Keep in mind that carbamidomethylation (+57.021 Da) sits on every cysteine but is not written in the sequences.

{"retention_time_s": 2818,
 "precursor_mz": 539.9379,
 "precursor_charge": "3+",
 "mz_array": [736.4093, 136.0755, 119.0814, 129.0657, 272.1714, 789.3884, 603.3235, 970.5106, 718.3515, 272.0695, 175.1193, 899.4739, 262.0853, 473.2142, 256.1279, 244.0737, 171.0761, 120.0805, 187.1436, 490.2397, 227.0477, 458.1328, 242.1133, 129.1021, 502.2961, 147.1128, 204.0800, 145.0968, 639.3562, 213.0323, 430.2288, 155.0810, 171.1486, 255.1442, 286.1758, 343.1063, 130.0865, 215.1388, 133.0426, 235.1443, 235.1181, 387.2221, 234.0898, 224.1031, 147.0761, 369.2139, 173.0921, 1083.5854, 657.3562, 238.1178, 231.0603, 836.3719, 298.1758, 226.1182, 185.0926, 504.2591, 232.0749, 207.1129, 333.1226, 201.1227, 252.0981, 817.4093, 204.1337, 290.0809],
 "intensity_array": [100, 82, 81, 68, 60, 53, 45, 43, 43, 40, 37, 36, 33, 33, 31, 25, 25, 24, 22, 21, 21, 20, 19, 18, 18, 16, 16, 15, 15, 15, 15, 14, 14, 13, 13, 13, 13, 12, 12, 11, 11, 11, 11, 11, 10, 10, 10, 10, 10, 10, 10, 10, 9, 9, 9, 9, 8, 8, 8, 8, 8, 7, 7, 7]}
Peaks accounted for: {"y1+": 175.1193, "y4+": 502.2961, "y5+": 639.3562, "y6+": 736.4093, "y7+": 899.4739, "y8+": 970.5106, "y9+": 1083.5854, "b2+": 262.0853, "b3+": 333.1226, "b2-H2O+": 244.0737, "a2+": 234.0898, "internal TIA": 286.1758, "internal ATTI": 387.2221, "Imm-C(cam)": 133.0426, "Imm-Y": 136.0755}
First choice: TCATTIAYPHEVVR
Est. probability: 0.99
Other contenders: none close
Molecular formula: C70H112N20O22S; Monoisotopic mass: 1616.7981 Da; Error: -3.8 ppm; Matched intensity: 32%; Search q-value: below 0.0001; Source protein: Solute carrier family 25 member 36 (SLC25A36, Q96CQ1); Protein positions: 238-251

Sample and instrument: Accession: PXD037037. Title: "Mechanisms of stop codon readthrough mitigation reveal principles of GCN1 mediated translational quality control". Organisms in this study: Caenorhabditis elegans and Homo sapiens. The digest was prepared with trypsin. Instrument: Q Exactive HF (fragmentation by HCD).